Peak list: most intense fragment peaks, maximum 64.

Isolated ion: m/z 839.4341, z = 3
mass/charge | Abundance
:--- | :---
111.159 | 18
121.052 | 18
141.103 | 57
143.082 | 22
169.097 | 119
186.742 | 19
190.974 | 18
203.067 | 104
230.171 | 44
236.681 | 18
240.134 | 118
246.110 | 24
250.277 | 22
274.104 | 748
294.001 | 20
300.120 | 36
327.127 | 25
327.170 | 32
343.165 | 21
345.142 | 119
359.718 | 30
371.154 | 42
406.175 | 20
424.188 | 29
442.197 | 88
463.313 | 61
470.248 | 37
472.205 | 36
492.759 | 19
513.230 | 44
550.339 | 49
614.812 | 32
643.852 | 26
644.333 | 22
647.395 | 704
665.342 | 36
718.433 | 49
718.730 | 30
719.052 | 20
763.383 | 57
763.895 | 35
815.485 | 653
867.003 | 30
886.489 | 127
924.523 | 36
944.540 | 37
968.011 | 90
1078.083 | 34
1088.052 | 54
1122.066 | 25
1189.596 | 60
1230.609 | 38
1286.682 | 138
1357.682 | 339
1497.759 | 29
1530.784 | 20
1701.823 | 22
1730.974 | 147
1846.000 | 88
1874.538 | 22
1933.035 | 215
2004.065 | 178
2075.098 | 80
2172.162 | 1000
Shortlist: {"SDAAPAASDSK[TMT6plex]PSSAEPAPSSK[TMT6plex]": "99%"}
Mods: a TMT 6/10/11-plex tag on K11 and a TMT 6/10/11-plex tag on K22
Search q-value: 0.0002
Organism: Mus musculus
Precursor neutral mass: 2515.280 Da
Residues the ladder does not order: S1-D2, S10-K11, P12-A15, S21-K22
Peak labels:
internal AP-28 141.103
internal AA 143.082
internal AP 169.097
b2 203.067
intact tag 230.171
internal AAP 240.134
a3 246.110
b3 274.104
b4-18 327.127
internal PAAS 327.170
internal PSSA 343.165
b4 345.142
y5(2+) 359.718
b5-18 424.188
b5 442.197
y2 463.313
internal PSSAE 472.205
b6 513.230
y3 550.339
y11(2+) 643.852
y4 647.395
y5 718.433
y6 815.485
y7 944.540
y18-17(2+) 1078.083
b11 1230.609
y11 1286.682
b16 1701.823
y13 1730.974
y14 1846.000
y15 1933.035
y16 2004.065
y17 2075.098
y18 2172.162

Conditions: The sample comes from Mus musculus. Experimental condition: material: brain myelin; mixed conditions: wild type and FA2H knockout at 6, 13 and 17 months. Peptides were produced with trypsin as the protease. Instrument = LTQ Orbitrap Velos. The peak lists were processed by MaxQuant, which moves fragments of known charge to their 1+ m/z.